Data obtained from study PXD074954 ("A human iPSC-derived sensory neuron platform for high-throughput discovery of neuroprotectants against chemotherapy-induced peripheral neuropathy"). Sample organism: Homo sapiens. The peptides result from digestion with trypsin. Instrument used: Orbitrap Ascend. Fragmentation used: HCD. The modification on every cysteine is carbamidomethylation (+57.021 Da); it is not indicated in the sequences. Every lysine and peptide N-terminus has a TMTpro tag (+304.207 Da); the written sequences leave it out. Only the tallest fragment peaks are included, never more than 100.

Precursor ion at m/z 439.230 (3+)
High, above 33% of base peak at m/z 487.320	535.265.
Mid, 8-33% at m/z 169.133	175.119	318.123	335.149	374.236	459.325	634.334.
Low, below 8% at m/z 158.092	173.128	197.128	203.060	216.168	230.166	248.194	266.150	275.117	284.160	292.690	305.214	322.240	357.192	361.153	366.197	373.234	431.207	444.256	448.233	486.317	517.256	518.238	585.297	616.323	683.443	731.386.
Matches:
1. S[+79.9663]LPVSICR	99%
Monoisotopic mass: 1314.6692 Da; Explained intensity: 82%; From protein: SAM and SH3 domain-containing protein 1 (SASH1, O94885); Position in protein: 813-820
Marked peaks: 487.32 b2-H3PO4 | 535.27 y4 | 634.33 y5 | 169.13 internal-PV-CO | 318.12 y2-NH3 | 175.12 y1 | 335.15 y2 | 448.23 y3 | 731.39 y6 | 585.30 b2 | 366.20 y6++ | 305.21 whole tag | 158.09 y1-NH3 | 197.13 internal-PV | 616.32 y5-H2O | 518.24 y4-NH3 | 517.26 y4-H2O | 284.16 internal-PVS | 361.15 internal-SIC | 683.44 b4-H3PO4 | 431.21 y3-NH3 | 266.15 internal-PVS-H2O | 357.19 y6-H2O++